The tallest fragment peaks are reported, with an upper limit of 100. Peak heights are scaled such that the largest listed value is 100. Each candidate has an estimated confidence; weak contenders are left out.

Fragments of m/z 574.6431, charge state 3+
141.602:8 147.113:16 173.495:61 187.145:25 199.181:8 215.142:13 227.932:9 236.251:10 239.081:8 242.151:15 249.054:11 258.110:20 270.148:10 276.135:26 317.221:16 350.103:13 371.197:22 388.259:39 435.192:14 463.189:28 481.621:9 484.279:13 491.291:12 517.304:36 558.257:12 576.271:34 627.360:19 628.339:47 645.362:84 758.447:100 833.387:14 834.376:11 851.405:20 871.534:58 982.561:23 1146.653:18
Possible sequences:
  ITSC[Carboxymethyl]IFQLLQEAGIK	secure, 99%
Precursor error: +0.3 ppm; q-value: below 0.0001; Taxon: Mus musculus
Labelled peaks:
- y(1), 147.113
- a(2), 187.145
- b(2), 215.142
- internal-QL, 242.151
- internal-SC[Carboxymethyl], 249.054
- internal-QE, 258.110
- internal-FQ, 276.135
- y(3), 317.221
- internal-TSC[Carboxymethyl], 350.103
- internal-LQE, 371.197
- y(4), 388.259
- a(4), 435.192
- b(4), 463.189
- internal-LLQE, 484.279
- y(9)-H2O++, 491.291
- y(5), 517.304
- b(5), 576.271
- y(6)-NH3, 628.339
- y(6), 645.362
- y(7), 758.447
- b(7)-H2O, 833.387
- b(7)-NH3, 834.376
- b(7), 851.405
- y(8), 871.534
- y(9)-NH3, 982.561
- y(10), 1146.653

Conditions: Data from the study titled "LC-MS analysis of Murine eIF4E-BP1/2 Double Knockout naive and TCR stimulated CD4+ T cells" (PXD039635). The specimen is from Mus musculus. Proteins were subjected to digestion with trypsin. The mass spectrometer was Orbitrap Fusion.